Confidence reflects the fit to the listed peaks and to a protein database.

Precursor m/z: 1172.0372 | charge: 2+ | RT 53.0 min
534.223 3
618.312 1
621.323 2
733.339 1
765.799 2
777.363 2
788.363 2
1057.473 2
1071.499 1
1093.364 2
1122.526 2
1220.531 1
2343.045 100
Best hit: [-17.0265]-QFFAGLYGHTDLNYDPMSAGR
Confidence: 0.60
Neutral mass: 2342.060 Da
Peak labels: y6 (618.312) | y7 (733.339) | b11 (1220.531) | precursor (2343.045)

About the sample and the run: The sample derives from Flavobacterium johnsoniae. Cleaved with trypsin. The mass spectrometer was timsTOF Pro.